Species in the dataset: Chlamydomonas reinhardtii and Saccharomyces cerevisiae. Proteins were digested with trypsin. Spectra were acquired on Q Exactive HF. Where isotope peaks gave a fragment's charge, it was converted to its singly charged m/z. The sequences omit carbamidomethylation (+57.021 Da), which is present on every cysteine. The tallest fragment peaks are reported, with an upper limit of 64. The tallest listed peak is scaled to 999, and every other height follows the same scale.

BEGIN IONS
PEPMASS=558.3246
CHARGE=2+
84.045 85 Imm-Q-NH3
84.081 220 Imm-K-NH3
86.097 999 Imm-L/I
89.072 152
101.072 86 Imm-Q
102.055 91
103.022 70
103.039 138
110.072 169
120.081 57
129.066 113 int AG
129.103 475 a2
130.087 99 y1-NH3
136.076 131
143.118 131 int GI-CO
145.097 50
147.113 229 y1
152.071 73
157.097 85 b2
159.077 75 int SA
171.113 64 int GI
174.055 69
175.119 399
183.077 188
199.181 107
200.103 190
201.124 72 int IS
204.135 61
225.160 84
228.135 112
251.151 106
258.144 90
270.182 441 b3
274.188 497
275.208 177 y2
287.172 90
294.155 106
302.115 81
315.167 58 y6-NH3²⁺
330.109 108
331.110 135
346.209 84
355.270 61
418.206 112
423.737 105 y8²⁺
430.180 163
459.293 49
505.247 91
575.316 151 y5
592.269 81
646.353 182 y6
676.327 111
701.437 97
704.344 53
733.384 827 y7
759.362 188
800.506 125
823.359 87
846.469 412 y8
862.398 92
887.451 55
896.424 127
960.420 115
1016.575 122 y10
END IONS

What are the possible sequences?
VGIISAGQDKK (confidence 0.99)

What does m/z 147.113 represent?
m/z 147.113 is assigned as y1, that is, the last residue (K), charge 1+.

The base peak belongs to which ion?
Ion: Imm-L/I. m/z: 86.097. Corresponds to the immonium ion of leucine or isoleucine.